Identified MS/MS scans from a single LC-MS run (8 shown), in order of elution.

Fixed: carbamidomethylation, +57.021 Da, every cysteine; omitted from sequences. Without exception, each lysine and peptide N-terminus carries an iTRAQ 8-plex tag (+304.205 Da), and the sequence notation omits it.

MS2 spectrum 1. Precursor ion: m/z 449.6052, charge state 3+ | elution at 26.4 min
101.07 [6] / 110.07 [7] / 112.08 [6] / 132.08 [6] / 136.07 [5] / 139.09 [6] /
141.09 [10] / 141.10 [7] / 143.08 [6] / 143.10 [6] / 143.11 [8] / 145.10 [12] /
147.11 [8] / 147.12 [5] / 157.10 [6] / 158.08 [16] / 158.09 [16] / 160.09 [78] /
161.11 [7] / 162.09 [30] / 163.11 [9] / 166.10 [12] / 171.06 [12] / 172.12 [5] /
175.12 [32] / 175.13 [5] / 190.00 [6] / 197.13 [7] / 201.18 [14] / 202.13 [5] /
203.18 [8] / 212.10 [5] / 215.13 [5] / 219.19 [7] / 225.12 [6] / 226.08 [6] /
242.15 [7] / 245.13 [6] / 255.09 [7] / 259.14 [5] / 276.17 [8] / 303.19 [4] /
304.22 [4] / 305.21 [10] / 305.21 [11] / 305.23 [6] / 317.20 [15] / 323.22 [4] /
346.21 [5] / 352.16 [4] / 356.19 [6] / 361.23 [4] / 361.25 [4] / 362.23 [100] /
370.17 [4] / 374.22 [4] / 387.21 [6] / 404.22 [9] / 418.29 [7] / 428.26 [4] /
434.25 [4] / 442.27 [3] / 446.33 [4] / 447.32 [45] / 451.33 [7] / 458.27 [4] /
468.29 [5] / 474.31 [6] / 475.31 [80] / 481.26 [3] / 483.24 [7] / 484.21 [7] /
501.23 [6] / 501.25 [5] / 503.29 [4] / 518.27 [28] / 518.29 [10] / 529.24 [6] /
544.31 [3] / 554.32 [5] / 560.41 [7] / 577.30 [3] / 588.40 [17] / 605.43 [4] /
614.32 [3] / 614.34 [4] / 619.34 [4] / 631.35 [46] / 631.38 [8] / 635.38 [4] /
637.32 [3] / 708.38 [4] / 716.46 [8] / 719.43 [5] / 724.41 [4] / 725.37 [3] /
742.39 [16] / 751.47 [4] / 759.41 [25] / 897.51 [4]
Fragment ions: y1 +R 175.12, y2 +T 276.17, y3 +Q 404.22, y4 +N 518.27, y5 +L 631.35, y6 +Q 759.41, b1 +G 362.23, b2 +L 475.31, b3 +L 588.40, b4 +Q 716.46, y1-NH3 158.09, y2-NH3 259.14, y3-NH3 387.21, y5-NH3 614.32, y6-NH3 742.39, a2 447.32, a3 560.41, internal-LQ 242.15, internal-QLN 356.19, Q immonium 101.07
Peptide: GLLQLNQTR
Match confidence: high, 99%

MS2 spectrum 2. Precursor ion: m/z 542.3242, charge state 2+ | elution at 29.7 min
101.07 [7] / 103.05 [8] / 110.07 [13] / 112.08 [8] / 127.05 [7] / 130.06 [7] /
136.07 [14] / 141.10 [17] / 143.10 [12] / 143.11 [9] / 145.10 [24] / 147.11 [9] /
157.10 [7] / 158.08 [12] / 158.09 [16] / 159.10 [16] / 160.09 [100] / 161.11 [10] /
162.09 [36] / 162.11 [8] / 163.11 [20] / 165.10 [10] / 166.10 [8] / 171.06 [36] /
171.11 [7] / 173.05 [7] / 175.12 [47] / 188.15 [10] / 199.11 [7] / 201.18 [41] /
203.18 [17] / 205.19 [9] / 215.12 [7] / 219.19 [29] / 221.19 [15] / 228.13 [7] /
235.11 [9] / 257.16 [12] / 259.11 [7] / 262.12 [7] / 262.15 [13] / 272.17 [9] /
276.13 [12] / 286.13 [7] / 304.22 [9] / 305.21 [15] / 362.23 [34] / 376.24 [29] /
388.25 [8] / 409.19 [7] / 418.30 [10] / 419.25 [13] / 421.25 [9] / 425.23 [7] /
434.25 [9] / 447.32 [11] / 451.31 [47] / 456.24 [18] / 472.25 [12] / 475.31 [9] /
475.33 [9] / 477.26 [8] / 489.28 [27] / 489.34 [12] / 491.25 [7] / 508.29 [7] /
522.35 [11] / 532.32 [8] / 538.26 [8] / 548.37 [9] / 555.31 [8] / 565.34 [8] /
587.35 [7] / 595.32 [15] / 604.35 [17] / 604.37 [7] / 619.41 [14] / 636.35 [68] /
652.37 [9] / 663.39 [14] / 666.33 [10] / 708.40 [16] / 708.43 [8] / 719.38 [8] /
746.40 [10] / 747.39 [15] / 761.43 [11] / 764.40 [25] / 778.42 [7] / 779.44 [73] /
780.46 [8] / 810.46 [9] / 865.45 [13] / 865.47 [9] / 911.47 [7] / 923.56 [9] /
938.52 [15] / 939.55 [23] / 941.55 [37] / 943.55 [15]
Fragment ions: y1 +R 175.12, y3 +FV 421.25, y4 +S 508.29, y5 +S 595.32, y6 +L 708.40, b1 +A 376.24, b2 +L 489.34, b4 +SS 663.39, b5 +F 810.46, y1-NH3 158.09, y2-NH3 257.16, y4-NH3 491.25, a3 548.37, cleaved tag 305.21
Peptide: ALSSFVR
Match confidence: fairly high, 90%

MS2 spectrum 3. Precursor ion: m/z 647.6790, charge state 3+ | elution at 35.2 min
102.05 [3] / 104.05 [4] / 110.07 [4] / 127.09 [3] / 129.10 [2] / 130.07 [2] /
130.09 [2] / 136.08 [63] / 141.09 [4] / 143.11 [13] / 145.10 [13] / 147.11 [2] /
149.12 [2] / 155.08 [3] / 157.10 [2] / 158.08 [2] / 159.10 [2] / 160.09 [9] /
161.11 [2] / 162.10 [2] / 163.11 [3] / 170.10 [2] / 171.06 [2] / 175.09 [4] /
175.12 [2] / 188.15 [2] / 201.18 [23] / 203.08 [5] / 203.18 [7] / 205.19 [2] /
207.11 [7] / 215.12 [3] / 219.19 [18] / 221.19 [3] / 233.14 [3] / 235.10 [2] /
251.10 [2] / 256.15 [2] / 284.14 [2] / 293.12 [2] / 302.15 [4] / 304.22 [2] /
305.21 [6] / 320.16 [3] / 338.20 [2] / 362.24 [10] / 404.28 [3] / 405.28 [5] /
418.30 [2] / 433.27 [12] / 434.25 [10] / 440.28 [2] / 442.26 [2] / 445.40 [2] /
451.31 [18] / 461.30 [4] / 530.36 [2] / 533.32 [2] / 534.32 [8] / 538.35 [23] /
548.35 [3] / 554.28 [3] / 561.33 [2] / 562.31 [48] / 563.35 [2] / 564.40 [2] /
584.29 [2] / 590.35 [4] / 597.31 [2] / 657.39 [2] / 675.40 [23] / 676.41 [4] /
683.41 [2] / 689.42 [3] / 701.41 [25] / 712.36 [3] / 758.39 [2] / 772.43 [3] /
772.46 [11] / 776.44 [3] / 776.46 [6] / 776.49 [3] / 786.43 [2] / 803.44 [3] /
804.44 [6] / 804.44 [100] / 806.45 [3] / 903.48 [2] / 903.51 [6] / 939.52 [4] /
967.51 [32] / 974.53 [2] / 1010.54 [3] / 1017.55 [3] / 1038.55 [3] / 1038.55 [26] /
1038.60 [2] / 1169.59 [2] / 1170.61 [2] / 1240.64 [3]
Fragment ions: y1 +K 451.31, y2 +S 538.35, y3 +Y 701.41, y4 +A 772.46, y5 +M 903.48, y6 +A 974.53, b1 +G 362.24, b2 +A 433.27, b3 +E 562.31, b4 +I 675.40, b5 +E 804.44, b6 +Y 967.51, b7 +A 1038.55, b8 +M 1169.59, b9 +A 1240.64, y3-H2O 683.41, b4-H2O 657.39, b5-H2O 786.43, a2 405.28, a3 534.32, a6 939.52, a7 1010.54, internal-YS 251.10, E immonium 102.05, M immonium 104.05, Y immonium 136.08, cleaved tag 305.21
Peptide: GAEIEYAMAYSK
Match confidence: high, 99%

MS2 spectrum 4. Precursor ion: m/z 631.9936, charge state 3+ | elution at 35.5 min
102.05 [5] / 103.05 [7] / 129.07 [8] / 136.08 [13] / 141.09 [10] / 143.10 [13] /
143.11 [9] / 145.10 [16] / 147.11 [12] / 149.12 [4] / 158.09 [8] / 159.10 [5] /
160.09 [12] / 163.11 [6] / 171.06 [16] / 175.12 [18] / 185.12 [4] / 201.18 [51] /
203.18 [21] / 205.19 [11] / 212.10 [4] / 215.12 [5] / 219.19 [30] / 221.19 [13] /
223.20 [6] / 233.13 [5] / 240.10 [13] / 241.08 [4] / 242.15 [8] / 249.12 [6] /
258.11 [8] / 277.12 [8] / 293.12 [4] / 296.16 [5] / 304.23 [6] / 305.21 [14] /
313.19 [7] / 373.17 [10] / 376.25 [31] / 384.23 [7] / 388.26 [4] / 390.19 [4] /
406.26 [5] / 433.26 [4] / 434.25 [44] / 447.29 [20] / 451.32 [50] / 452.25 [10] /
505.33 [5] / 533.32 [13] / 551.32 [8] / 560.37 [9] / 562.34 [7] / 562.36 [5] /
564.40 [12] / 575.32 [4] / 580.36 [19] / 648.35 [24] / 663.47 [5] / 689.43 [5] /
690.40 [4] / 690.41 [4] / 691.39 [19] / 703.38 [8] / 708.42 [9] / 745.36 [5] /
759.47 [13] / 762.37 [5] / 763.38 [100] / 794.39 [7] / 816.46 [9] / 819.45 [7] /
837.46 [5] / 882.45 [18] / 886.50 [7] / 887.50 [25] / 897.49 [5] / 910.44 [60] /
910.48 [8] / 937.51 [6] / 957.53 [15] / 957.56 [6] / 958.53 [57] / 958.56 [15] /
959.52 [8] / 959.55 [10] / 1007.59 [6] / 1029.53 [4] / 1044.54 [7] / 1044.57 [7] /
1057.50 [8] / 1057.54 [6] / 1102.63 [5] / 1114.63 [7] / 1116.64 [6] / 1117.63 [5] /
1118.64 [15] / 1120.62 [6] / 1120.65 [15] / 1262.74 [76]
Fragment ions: y1 +K 451.32, y2 +E 580.36, y3 +Q 708.42, y4 +E 837.46, b1 +E 434.25, b2 +V 533.32, b3 +D 648.35, b4 +D 763.38, b5 +F 910.44, b6 +F 1057.50, y2-H2O 562.34, y3-H2O 690.41, y3-NH3 691.39, y4-H2O 819.45, b4-H2O 745.36, a1 406.26, a2 505.33, a5 882.45, E immonium 102.05, cleaved tag 305.21
Peptide: EVDDFFEQEK
Match confidence: high, 99%

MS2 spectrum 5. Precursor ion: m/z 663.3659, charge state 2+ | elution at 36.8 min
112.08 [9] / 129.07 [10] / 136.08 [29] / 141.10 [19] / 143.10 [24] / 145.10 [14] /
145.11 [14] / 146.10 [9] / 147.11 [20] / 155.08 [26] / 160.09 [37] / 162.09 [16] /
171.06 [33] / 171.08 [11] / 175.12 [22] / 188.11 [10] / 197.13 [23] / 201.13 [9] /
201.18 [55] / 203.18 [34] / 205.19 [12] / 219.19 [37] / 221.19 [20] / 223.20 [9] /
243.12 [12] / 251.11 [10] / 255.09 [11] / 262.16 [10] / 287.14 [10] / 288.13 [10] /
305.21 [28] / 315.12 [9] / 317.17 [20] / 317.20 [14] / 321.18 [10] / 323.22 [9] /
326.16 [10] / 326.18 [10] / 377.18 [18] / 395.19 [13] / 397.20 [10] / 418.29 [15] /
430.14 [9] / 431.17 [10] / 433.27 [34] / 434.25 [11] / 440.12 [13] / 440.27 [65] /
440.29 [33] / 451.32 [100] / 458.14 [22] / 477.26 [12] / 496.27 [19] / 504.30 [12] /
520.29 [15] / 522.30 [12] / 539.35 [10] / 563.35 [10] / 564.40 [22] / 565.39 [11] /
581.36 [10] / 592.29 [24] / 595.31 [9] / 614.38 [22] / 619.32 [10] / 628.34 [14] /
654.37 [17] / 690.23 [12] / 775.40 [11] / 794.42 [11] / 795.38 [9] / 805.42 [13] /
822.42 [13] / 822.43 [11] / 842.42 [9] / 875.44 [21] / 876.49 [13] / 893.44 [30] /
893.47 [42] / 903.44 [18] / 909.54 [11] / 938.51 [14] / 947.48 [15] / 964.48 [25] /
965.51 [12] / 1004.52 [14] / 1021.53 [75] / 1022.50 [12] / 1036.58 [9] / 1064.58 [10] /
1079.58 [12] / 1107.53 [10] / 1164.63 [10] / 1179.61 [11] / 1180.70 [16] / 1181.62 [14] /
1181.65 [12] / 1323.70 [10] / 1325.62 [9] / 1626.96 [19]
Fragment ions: y1 +R 175.12, y2 +S 262.16, y4 +FL 522.30, y6 +WN 822.43, y7 +A 893.47, b1 +Q 433.27, b2 +A 504.30, b6 1064.58, y5-NH3 619.32, y7-H2O 875.44, a6 1036.58, p-H2O 2+ 654.37
Peptide: QAWNFLSR
Match confidence: fairly high, 90%

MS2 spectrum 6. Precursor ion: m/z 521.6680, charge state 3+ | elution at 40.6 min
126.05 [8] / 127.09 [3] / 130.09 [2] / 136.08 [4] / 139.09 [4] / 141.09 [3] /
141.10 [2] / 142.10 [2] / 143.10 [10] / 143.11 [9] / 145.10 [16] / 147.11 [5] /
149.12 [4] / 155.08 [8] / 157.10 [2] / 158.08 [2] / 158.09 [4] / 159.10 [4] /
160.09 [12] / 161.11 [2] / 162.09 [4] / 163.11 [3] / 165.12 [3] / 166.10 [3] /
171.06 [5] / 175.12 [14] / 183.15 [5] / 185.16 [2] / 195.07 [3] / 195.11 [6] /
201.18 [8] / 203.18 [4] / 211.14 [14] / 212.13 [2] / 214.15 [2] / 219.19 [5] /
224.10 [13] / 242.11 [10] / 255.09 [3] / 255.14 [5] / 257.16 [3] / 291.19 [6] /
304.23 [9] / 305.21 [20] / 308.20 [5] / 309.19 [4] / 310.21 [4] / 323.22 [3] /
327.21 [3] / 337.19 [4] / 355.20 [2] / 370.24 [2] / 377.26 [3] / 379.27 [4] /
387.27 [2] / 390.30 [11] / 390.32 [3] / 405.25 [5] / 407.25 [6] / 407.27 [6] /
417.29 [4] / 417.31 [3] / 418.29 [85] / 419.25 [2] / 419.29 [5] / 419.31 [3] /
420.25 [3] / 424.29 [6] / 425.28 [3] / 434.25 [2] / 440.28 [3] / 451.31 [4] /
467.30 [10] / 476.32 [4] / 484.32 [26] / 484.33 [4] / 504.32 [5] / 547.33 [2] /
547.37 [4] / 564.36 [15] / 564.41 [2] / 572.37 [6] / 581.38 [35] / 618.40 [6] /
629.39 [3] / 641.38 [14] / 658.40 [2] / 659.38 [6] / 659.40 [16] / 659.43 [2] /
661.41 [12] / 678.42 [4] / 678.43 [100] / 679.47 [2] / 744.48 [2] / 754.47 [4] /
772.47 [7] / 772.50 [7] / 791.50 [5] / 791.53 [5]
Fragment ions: y1 +R 175.12, y3 +LV 387.27, y4 +P 484.32, y5 +P 581.38, y5 2+ 291.19, y6 +P 678.43, y7 +I 791.50, b1 +I 418.29, b3 +PG 572.37, b4 +S 659.40, b5 +I 772.50, y1-NH3 158.09, y2-NH3 257.16, y3-NH3 370.24, y4-NH3 467.30, y5-NH3 564.36, y6-NH3 661.41, b4-H2O 641.38, b5-H2O 754.47, a1 390.30, internal-IP-CO 183.15, internal-PP 195.11, internal-IP 211.14, internal-PGS-H2O 224.10, internal-PGS 242.11, internal-PLV 310.21, internal-PGSI 355.20, internal-IPPP 405.25, internal-PPPLV 504.32, cleaved tag 305.21
Peptide: IPGSIIPPPLVR
Match confidence: high, 99%

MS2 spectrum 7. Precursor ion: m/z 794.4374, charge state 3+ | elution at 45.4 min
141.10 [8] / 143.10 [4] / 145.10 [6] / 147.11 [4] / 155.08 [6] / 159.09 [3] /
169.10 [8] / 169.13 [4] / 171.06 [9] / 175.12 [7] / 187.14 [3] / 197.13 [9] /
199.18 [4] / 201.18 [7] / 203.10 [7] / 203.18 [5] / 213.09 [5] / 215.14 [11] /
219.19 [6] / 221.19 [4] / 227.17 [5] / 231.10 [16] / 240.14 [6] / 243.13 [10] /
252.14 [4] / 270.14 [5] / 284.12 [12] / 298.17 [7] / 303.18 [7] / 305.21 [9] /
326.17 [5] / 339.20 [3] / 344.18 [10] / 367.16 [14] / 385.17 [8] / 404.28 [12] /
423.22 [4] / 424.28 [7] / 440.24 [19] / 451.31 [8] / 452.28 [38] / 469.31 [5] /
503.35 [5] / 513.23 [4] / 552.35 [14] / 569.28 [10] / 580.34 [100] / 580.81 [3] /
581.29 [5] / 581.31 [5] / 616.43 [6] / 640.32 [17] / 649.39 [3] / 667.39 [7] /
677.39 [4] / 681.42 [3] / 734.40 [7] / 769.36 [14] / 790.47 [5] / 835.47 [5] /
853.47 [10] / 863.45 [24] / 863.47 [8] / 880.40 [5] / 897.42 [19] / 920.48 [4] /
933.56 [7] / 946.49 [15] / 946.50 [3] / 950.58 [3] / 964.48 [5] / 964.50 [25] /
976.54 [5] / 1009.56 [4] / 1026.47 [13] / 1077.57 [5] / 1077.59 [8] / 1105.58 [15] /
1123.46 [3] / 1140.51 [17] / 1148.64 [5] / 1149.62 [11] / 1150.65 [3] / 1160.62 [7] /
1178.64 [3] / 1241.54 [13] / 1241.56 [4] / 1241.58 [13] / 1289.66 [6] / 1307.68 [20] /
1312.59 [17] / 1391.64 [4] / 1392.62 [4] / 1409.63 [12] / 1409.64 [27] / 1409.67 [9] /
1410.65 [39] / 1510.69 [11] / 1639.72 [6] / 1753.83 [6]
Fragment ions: y1 +K 451.31, y3 +SE 667.39, y4 +W 853.47, y6 +GV 1009.56, b1 +V 404.28, b3 +SW 677.39, b4 +L 790.47, b6 +GE 976.54, b7 +E 1105.58, a3 649.39, W immonium 159.09, cleaved tag 305.21
Peptide: VSWLGEEPVAGVWSEK
Match confidence: fairly high, 90%

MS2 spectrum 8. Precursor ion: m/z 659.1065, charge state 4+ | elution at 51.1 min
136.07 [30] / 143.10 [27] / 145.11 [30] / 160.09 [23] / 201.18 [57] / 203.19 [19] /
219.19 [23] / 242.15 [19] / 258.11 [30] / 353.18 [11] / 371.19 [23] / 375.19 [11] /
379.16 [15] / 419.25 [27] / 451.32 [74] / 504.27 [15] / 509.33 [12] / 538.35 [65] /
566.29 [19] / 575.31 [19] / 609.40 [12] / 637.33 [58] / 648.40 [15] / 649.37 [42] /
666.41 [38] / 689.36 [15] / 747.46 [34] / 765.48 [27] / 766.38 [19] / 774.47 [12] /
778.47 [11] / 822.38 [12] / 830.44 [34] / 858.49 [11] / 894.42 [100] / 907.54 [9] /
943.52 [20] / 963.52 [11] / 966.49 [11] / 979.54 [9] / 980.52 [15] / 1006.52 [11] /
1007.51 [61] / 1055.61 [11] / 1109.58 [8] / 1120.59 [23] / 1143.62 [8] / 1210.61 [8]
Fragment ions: y1 +K 451.32, y2 +S 538.35, y3 +Q 666.41, y4 +V 765.48, y7 +YSQ 1143.62, b1 +N 419.25, b2 +M(+15.99) 566.29, b3 +A 637.33, b4 +E 766.38, b5 +Q 894.42, b6 +I 1007.51, b7 +I 1120.59, y3-H2O 648.40, y3-NH3 649.37, y4-H2O 747.46, b6-CH4SO 943.52, internal-EQ 258.11, internal-EQI-H2O 353.18, internal-EQI 371.19, internal-YSQ 379.16
Peptide: NM(+15.99)AEQIIQEIYSQVQSK
Match confidence: high, 99%

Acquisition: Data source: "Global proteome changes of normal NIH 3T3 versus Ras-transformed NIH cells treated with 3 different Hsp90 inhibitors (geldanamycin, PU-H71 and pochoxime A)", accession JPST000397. Sample from Mus musculus. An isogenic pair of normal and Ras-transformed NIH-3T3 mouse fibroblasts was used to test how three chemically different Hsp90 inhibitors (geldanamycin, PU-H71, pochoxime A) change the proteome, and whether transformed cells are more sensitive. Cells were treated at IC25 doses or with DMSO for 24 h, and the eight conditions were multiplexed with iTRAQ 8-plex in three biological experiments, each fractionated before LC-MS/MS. Experimental condition: material: cultured fibroblast cells; time: 24 h treatment; medium: DMEM with 10% fetal bovine serum; mixed in run: normal NIH-3T3 and Ras-transformed NIH-3T3 cells treated with vehicle (DMSO), geldanamycin, PU-H71 or pochoxime A. The enzyme used for digestion was trypsin. Acquisition instrument: TripleTOF 5600.